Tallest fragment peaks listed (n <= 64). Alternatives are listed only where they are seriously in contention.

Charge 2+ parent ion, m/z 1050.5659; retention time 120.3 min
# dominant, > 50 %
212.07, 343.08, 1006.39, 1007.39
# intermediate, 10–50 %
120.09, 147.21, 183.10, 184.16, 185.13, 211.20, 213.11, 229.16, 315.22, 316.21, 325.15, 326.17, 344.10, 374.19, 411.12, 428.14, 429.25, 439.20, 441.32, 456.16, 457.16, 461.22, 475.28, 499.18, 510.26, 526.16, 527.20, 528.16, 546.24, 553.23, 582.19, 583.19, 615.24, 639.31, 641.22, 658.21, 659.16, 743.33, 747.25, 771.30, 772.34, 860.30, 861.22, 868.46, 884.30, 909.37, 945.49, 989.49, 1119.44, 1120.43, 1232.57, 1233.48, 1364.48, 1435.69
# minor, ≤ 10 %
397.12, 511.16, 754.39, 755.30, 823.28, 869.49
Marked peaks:
y1+: 147.21
y3+: 374.19
y4+: 475.28
y5+: 546.24
y8+: 909.37
y9+: 1006.39
y10+: 1119.44
y11+: 1232.57
y17++: 945.49
b2+: 211.20
b5+: 553.23
b8+: 868.46
y6-NH3+: 658.21
y9-NH3+: 989.49
a2+: 183.10
imm F: 120.09
Peptide matches:
1) PIPNMLAMLLPSFEATNLK, 99%
Mods: none; Formula: C96H158N22O26S2; Error: +0.6 ppm; Matched intensity: 28%; Backbone bonds with an ion: 10 of 18; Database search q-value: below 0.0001; Source protein: Putative virion structural protein 5 (SPN3US_0051, G5DEE4); Residues: 2-20; Protein's organism: Salmonella phage; Measured neutral mass: 2099.117 Da; Order not shown by the fragments: P1-I2, P3-M5, L6-M8, S12-E14, N17-L18

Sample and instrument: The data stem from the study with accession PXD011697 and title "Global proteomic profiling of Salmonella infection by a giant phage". Organism of origin: Salmonella phage SPN3US. Experimental condition: material: cells; medium: M9CA medium with glucose. Cleavage enzyme: trypsin. The instrument in this experiment was Orbitrap Fusion Lumos. Fragments were measured at unit resolution, so match them within 0.5 m/z.